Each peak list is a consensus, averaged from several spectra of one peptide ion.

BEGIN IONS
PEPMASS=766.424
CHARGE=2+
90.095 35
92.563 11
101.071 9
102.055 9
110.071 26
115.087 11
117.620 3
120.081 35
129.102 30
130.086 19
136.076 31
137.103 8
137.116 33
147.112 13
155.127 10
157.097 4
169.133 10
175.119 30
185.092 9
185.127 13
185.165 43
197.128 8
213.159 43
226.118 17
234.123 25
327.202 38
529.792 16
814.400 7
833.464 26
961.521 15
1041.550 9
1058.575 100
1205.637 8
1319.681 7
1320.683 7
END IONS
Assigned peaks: 101.071 imm Q, 120.081 imm F, 175.119 y1, 185.165 a2, 213.159 b2, 226.118 internal PQ, 327.202 b3, 529.792 y9²⁺, 833.464 y7, 961.521 y8, 1041.550 y9-NH3, 1058.575 y9, 1205.637 y10, 1319.681 y11, 1320.683 y11 iso1
Peptide: VLNFPQSNLCLKR - 0.99
Calculated monoisotopic mass: 1530.8341 Da
Matched intensity: 56%
Bond coverage: 6 of 12
From protein: Phytase AppA (appA, P07102)
Location: 191-203
Organism: Escherichia coli
Residues the ladder does not order: V1-L2, S7-K12

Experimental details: Source organism: Escherichia coli. Ion dissociation was performed by HCD.